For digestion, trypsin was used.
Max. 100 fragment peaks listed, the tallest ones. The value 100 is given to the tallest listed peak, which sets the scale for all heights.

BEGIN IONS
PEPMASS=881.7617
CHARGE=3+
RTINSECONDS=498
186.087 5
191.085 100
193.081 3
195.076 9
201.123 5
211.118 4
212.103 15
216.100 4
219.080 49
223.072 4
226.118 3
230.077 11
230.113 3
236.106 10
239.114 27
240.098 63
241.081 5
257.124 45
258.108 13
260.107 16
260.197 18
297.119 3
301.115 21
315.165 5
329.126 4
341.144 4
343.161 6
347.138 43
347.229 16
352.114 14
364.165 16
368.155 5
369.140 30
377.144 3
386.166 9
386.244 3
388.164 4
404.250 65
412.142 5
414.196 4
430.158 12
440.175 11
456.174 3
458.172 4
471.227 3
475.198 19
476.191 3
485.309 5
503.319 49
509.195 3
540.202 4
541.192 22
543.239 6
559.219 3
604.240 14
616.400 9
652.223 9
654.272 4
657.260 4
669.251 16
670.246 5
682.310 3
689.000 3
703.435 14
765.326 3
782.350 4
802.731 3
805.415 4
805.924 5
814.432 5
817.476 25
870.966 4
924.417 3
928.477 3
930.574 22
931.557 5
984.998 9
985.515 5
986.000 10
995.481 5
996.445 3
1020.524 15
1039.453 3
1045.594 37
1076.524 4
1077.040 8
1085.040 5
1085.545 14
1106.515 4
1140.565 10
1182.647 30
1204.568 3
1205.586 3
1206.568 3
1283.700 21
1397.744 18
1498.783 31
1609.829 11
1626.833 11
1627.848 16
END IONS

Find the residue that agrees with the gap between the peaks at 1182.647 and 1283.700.
The gap comes to 101.053. The residue that fits is threonine (T), residue mass 101.048.

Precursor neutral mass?
It is 2642.263 Da, since (m/z − 1.00728) × 3 gives that value.

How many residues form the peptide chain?
The peptide is 24 residues long.

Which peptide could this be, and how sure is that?
SMQQEANDIQTNTHDINSIVGSIK (99%)

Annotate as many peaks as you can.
{"int(AN)": 186.087, "a2": 191.085, "int(SI)": 201.123, "int(TH-CO)": 211.118, "int(QT-H2O)": 212.103, "int(TN)": 216.100, "b2": 219.080, "int(ND)": 230.077, "int(QT)": 230.113, "int(TH)": 239.114, "int(QE-H2O)": 240.098, "int(QQ)": 257.124, "int(QE)": 258.108, "int(MQ)": 260.107, "y2": 260.197, "int(AND)": 301.115, "int(INS)": 315.165, "b3-H2O": 329.126, "int(NDI)": 343.161, "b3": 347.138, "y3": 347.229, "int(QQE-H2O)": 368.155, "int(QQE)": 386.166, "y4-H2O": 386.244, "int(MQQ)": 388.164, "y4": 404.250, "int(ANDI)": 414.196, "int(EAND)": 430.158, "b4-NH3": 458.172, "b4": 475.198, "y5-H2O": 485.309, "y5": 503.319, "b5": 604.240, "y6": 616.400, "b6-H2O": 657.260, "y7": 703.435, "y15-NH3(2+)": 805.415, "y15-NH3(2+) M+1": 805.924, "y8": 817.476, "y18(2+)": 984.998, "y19(2+)": 1020.524, "y10": 1045.594, "y20-NH3(2+)": 1076.524, "y20(2+)": 1085.040, "y20(2+) M+1": 1085.545, "y21-NH3(2+)": 1140.565, "y11": 1182.647, "y12": 1283.700, "y13": 1397.744, "y14": 1498.783, "y15-NH3": 1609.829, "y15": 1626.833, "y15 M+1": 1627.848}

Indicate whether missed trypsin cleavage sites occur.
None.

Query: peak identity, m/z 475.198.
The identity of the m/z 475.198 peak is b4: the first 4 residues (SMQQ), charge 1+.